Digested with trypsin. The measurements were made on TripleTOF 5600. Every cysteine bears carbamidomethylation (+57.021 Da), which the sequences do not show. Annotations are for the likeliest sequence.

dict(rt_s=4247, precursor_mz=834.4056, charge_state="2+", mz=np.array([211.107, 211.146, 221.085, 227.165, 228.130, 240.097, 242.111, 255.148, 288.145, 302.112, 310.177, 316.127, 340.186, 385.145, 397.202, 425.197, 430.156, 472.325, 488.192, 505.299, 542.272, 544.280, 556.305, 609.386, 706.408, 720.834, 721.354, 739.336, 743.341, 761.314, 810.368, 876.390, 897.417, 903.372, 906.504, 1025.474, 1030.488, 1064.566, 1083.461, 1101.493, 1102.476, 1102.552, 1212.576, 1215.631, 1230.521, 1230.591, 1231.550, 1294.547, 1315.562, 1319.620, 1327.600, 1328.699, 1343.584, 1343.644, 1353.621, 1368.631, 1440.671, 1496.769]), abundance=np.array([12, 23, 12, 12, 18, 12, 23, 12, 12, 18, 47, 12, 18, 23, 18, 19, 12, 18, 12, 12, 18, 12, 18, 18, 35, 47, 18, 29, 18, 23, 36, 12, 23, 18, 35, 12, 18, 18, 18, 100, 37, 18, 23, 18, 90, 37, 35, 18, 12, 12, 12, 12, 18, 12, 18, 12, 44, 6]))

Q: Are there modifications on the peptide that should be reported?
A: No reportable modification.

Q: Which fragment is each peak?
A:
* 310.177 = y2
* 425.197 = y3
* 739.336 = y5
* 810.368 = y6
* 897.417 = y7
* 1101.493 = y9
* 1230.521 = y10
* 1343.644 = y11
* 1440.671 = y12
* 720.834 = y12++
* 228.130 = b2
* 211.107 = b2-NH3
* 340.186 = internal PIE
* 397.202 = internal PIEG

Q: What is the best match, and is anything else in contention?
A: INPIEGFSAQWDYK (0.99)

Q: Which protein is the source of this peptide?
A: Cytochrome c oxidase subunit 4 (LOC110532258, A0A060X0V7), residues 159 to 172.

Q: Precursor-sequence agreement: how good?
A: m/z calculated: 834.4068. Resulting error: -1.5 ppm.

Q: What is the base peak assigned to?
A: That's y9 at m/z 1101.493, in other words the last 9 residues (GFSAQWDYK), charge 1+.

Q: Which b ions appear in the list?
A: b2.